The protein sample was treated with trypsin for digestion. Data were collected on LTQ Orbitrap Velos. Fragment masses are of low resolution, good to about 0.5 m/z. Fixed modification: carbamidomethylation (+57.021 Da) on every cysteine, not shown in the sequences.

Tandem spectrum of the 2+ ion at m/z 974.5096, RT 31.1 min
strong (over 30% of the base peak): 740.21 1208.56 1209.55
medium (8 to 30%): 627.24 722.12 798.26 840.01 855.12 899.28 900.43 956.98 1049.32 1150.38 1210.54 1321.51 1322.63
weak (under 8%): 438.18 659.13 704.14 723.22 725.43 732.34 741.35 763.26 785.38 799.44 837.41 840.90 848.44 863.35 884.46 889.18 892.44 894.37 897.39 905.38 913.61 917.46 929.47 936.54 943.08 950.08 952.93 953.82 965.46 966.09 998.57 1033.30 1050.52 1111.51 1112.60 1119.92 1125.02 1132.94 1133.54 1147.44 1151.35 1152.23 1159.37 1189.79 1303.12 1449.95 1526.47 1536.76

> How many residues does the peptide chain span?
18 residues long.

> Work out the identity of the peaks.
798.26 y_6; 899.28 y_7 +T; 1111.51 y_9 +LV; 1208.56 y_10 +P; 1321.51 y_11 +L; 725.43 y_12²⁺ +K; 1536.76 y_13 +S; 840.01 y_15²⁺ +AA; 897.39 y_16²⁺ +D; 627.24 b_7; 740.21 b_8 +L; 837.41 b_9 +P; 1049.32 b_11 +LV; 1150.38 b_12 +T; 722.12 b_8-H2O; 1133.54 b_12-NH3; 965.46 prec-H2O²⁺; 741.35 b_8+i; 799.44 y_6+i; 900.43 y_7+i; 1050.52 b_11+i; 1151.35 b_12+i; 1209.55 y_10+i; 1322.63 y_11+i

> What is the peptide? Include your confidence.
GPDAASKLPLVTPHTQCR
Confidence: secure, 99%

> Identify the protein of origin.
26S proteasome regulatory subunit 4 (PSMC1, P62191), residues 42 to 59.

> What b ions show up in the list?
b7, b8, b9, b11 and b12.